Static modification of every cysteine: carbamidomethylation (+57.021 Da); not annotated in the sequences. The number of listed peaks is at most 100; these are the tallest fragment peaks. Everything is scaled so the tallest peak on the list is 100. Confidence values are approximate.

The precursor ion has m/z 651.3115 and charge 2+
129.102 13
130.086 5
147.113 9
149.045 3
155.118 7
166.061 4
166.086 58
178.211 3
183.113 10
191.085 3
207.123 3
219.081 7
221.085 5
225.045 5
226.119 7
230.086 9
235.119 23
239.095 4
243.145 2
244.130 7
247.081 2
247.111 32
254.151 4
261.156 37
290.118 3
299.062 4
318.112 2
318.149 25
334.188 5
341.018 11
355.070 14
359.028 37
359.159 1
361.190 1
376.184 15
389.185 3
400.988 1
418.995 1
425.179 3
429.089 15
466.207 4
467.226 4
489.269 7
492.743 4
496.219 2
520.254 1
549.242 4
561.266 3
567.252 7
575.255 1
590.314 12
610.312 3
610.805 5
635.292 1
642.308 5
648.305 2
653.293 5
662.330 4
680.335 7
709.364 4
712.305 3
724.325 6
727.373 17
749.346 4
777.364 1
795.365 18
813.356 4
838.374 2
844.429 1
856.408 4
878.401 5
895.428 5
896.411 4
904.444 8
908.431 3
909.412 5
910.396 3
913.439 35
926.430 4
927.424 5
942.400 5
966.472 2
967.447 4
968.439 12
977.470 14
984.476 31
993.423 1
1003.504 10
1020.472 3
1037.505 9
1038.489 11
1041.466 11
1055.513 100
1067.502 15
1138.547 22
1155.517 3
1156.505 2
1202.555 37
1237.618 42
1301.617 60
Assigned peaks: 147.11 y1 +K; 261.16 y2 +N; 376.18 y3 +N(deam); 489.27 y4 +I; 590.31 y5 +T; 727.37 y6 +H; 856.41 y7 +E; 913.44 y8 +G; 984.48 y9 +A; 492.74 y9(2+); 1055.51 y10 +A; 1202.56 y11 +M(ox); 247.11 b2 +VM(ox); 318.15 b3 +A; 389.19 b4 +A; 575.26 b6 +GE; 712.31 b7 +H; 813.36 b8 +T; 926.43 b9 +I; 1041.47 b10 +N(deam); 1155.52 b11 +N; 129.10 y1-18; 130.09 y1-17; 243.15 y2-18; 244.13 y2-17; 359.16 y3-17; 709.36 y6-18; 895.43 y8-18; 896.41 y8-17; 966.47 y9-18; 967.45 y9-17; 1037.51 y10-18; 1038.49 y10-17; 1138.55 y11-64; 183.11 b2-64; 254.15 b3-64; 908.43 b9-18; 977.47 b10-64; 361.19 a4; 642.31 prec-18(2+); 1301.62 prec; 191.09 internal M(ox)A-28; 219.08 internal M(ox)A; 290.12 internal M(ox)AA; 425.18 internal GEHT; 467.23 internal HTIN(deam)
Plausible peptides: {"VM(ox)AAGEHTIN(deam)NK": 0.99}
PTMs: oxidation on M2 and deamidation on N10 | Elemental formula: C53H88N16O20S | Calculated monoisotopic mass: 1300.6082 Da | Precursor error: +0.2 ppm | Share of listed intensity explained: 59% | Bonds covered: 11 of 11 | Observed mass: 1300.608 Da

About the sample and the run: The study covers Spodoptera frugiperda and Trichoplusia ni. Conditions of this sample: strain: High Five; material: cells; extract: tryptic peptides, high pH reversed-phase prefractionated; method: MaxQuant Andromeda peak list, HCD FTMS. Cleaved with trypsin. Where isotope peaks gave a fragment's charge, it was converted to its singly charged m/z.